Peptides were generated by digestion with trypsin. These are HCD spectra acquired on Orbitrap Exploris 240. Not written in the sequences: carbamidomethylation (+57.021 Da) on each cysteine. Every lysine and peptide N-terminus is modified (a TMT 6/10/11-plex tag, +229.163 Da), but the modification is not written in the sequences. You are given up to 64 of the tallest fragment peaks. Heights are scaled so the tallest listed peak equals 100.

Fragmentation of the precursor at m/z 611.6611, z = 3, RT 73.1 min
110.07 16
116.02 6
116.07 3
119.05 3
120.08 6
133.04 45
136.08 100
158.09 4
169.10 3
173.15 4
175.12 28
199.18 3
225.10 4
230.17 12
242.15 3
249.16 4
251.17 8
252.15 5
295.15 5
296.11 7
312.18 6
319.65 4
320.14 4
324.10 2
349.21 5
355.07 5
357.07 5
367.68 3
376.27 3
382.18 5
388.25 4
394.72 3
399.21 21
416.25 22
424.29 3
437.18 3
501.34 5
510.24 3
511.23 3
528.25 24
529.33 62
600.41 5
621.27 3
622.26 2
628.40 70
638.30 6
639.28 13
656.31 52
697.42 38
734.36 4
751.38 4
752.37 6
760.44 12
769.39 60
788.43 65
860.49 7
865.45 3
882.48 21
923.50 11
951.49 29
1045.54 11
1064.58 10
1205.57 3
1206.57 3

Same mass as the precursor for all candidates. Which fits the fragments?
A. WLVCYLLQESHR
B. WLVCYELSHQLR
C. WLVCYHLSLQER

WLVCYLLQESHR, choice A.

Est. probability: 0.99
Fragment annotation: 136.08 -> imm(Y) | 628.40 -> b3 | 788.43 -> b4 | 529.33 -> b2 | 769.39 -> y6 | 656.31 -> y5 | 133.04 -> imm(C(cam)) | 951.49 -> b5 | 175.12 -> y1 | 528.25 -> y4 | 416.25 -> b1 | 882.48 -> y7 | 399.21 -> y3 | 110.07 -> imm(H) | 639.28 -> y5-NH3 | 760.44 -> a4 | 230.17 -> cleaved tag | 923.50 -> a5 | 1045.54 -> y8 | 1064.58 -> b6 | 296.11 -> int CY-CO | 638.30 -> y5-H2O | 752.37 -> y6-NH3 | 312.18 -> y2 | 600.41 -> a3 | 501.34 -> a2 | 382.18 -> y3-NH3 | 295.15 -> y2-NH3 | 319.65 -> y5-H2O²⁺ | 225.10 -> int SH | 388.25 -> a1 | 320.14 -> y5-NH3²⁺ | 158.09 -> y1-NH3 | 751.38 -> y6-H2O | 242.15 -> int LQ | 1206.57 -> y9 iso1 | 510.24 -> y4-H2O | 511.23 -> y4-NH3 | 865.45 -> y7-NH3 | 1205.57 -> y9 | 324.10 -> int CY